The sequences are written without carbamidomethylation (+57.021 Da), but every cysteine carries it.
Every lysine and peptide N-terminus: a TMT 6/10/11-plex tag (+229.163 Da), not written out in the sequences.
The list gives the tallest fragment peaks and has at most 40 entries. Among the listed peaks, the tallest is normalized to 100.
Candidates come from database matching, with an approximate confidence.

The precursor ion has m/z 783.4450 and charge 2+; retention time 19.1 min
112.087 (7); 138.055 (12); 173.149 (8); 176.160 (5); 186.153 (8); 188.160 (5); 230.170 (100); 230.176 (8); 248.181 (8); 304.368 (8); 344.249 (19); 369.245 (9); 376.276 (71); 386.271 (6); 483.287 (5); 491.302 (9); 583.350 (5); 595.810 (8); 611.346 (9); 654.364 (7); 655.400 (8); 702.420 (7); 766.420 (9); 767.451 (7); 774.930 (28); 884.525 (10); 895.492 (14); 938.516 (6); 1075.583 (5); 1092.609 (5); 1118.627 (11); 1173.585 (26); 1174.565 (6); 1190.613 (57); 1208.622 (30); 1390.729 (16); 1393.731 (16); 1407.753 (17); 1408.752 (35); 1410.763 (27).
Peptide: RNQGNLYDK (firm)
Molecular formula: C62[13C]8H114N18[15N]2O20
Monoisotopic mass: 1564.8727 Da
Backbone bonds with an ion: 6 of 8
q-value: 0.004
Taxon: Homo sapiens
Peak annotations: 112.09 imm R-NH3; 230.17 intact tag; 376.28 y1; 386.27 b1; 483.29 b2-NH3; 491.30 y2; 595.81 b8^2; 611.35 b3-NH3; 654.36 y3; 767.45 y4; 774.93 precursor-NH3^2; 895.49 b6-NH3; 938.52 y6; 1075.58 b7; 1173.59 b8-NH3; 1190.61 b8

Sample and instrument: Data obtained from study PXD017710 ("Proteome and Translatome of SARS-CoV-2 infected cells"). Taxonomy: Homo sapiens. Sample conditions: run type: fraction series; material: cells; fraction: 4. The digesting enzyme was trypsin. Instrument: Q Exactive HF, HCD.